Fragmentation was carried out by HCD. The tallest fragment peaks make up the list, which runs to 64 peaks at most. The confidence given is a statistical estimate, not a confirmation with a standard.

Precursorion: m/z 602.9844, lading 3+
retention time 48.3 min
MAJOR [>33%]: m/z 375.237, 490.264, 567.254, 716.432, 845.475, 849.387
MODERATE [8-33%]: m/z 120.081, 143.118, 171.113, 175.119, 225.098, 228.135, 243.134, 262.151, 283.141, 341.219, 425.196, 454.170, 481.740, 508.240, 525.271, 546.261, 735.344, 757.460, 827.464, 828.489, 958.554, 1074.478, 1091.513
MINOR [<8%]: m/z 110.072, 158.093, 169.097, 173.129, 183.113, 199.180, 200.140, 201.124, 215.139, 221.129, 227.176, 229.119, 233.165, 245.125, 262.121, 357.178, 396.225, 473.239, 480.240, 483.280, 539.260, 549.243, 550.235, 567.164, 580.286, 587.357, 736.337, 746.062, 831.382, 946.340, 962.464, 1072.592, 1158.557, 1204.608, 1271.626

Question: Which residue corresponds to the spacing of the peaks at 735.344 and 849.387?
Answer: Taking the difference yields 114.043, in agreement with asparagine (N), residue mass 114.043.

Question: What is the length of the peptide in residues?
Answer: The peptide is 16 residues long.

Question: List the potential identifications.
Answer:
* SHNDLPANLEILDISR (99%)

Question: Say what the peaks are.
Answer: 716.432 y6 | 490.264 y4 | 567.254 b5 | 845.475 y7 | 849.387 b8 | 375.237 y3 | 1091.513 b10 | 262.151 y2 | 283.141 int PAN | 735.344 b7 | 454.170 b4 | 243.134 int LE | 481.740 b9²⁺ | 175.119 y1 | 525.271 int PANLE | 1074.478 b10-NH3 | 228.135 int NL | 225.098 b2 | 827.464 y7-H2O | 958.554 y8 | 425.196 b8²⁺ | 546.261 b10²⁺ | 215.139 int LE-CO | 539.260 a5 | 962.464 b9 | 396.225 int LPAN | 549.243 b5-H2O | 357.178 int NLE | 201.124 int IS | 200.140 int NL-CO | 229.119 int DL | 227.176 int IL | 199.180 int IL-CO | 110.072 immonium H | 473.239 y4-NH3 | 169.097 int PA | 831.382 b8-H2O | 1204.608 b11 | 245.125 y2-NH3 | 158.093 y1-NH3 | 183.113 int IS-H2O | 173.129 int IS-CO

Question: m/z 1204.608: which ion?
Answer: The ion b11 gives the peak at m/z 1204.608; it corresponds to the first 11 residues (SHNDLPANLEI), charge 1+.